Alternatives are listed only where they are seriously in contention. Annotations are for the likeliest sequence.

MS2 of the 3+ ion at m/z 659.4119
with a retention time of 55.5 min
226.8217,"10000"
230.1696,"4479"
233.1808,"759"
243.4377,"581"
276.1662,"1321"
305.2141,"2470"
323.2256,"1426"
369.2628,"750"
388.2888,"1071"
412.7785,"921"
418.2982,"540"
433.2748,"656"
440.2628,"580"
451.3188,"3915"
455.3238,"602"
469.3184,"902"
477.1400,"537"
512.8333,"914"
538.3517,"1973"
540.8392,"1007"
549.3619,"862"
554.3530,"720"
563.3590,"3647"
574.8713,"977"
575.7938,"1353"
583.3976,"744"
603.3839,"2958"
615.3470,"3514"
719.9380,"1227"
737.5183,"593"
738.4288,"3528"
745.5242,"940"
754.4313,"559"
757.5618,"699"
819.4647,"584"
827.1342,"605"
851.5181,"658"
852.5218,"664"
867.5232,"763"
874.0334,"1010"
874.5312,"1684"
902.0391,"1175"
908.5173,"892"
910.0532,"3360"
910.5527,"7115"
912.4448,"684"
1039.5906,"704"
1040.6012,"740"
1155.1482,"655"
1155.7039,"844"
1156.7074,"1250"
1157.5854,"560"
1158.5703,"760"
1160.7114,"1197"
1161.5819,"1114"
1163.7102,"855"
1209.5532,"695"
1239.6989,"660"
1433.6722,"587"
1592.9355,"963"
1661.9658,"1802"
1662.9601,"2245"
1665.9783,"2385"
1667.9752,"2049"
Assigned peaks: 305.2141 is tag ion | 369.2628 is b1^2 | 412.7785 is b2^2 | 451.3188 is y1 | 469.3184 is b3^2 | 512.8333 is b4^2 | 538.3517 is y2 | 554.3530 is b5-18^2 | 563.3590 is b5^2 | 719.9380 is b8^2 | 737.5183 is b1 | 738.4288 is y4 | 851.5181 is y5 | 852.5218 is y5 M+1 | 1039.5906 is y7 | 1040.6012 is y7 M+1 | 1239.6989 is y9
ID: (tmtpro)-K(tmtpro)SISTIAESK(tmtpro), 99%
PTMs: a TMTpro tag on the N-terminus, a TMTpro tag on K1 and a TMTpro tag on K10 | Mass error: +0.2 ppm | Explained intensity: 26% | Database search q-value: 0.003 | Measured neutral mass: 1975.214 Da

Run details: Digestion: trypsin. Measurements were performed with Orbitrap Fusion Lumos as the instrument.